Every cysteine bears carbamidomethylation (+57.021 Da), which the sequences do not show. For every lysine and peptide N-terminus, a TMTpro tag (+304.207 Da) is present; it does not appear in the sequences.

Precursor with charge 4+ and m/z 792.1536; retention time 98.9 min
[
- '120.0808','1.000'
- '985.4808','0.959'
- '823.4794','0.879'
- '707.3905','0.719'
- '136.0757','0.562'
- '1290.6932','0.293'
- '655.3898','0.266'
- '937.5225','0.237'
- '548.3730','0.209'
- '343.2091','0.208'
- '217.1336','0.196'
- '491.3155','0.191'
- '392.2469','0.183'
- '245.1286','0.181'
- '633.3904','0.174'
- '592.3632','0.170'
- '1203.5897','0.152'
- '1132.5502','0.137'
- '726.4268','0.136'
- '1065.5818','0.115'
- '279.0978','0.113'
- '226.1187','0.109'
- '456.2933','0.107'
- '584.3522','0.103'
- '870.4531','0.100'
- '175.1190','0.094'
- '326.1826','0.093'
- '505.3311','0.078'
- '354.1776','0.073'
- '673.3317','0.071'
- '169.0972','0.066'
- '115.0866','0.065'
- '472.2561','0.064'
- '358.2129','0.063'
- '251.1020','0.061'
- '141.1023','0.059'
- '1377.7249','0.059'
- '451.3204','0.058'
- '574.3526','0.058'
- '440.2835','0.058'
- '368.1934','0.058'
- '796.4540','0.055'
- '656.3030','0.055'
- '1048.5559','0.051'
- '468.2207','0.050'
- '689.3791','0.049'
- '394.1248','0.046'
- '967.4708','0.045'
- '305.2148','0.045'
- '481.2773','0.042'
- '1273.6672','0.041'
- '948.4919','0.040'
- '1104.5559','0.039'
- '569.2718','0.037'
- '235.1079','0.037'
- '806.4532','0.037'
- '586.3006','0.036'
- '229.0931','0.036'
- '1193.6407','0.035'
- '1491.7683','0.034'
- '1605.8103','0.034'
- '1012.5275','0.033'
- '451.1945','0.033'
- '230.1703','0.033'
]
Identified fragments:
120.0808,F immonium
136.0757,Y immonium
141.1023,int AP-CO
169.0972,int AP
175.1190,y1
217.1336,int PF-CO
226.1187,int PQ
229.0931,int NN
245.1286,int PF
251.1020,int DY-CO
279.0978,int DY
305.2148,cleaved tag
326.1826,y3-NH3
343.2091,y3
354.1776,int PQQ
358.2129,int PFL
368.1934,int PAAQ
392.2469,b1
394.1248,int DYD
456.2933,y4
468.2207,int PQQN
472.2561,int PFLN
481.2773,int PAAQL
491.3155,b2
574.3526,b3-H2O
584.3522,y5
586.3006,int PFLNN
592.3632,b3
655.3898,y6
673.3317,int PFLNNS
707.3905,b4
726.4268,y7
806.4532,y8-NH3
823.4794,y8
870.4531,b5
937.5225,y9
967.4708,b6-H2O
985.4808,b6
1048.5559,y10-NH3
1065.5818,y10
1104.5559,a7
1132.5502,b7
1193.6407,y11
1203.5897,b8
1273.6672,y12-NH3
1290.6932,y12
1377.7249,y13
1491.7683,y14
1605.8103,y15
First choice: SVTDYDFAPFLNNSPQQNPAAQLPAR, secure
Chemical formula: C135[13C]7H214N36[15N]2O44; Error: +0.0 ppm; Matched intensity: 89%; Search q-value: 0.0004; Observed mass: 3164.585 Da

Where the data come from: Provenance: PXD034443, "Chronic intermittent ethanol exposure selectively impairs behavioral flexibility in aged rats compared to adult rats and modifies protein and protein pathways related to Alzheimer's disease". The origin of the sample is Rattus norvegicus. The sample: material: hippocampus; time: young adult (8 weeks old at start); tmt mix: ethanol gavage and water gavage rats; fraction: 4. The protease here was trypsin. Data acquired on Q Exactive HF.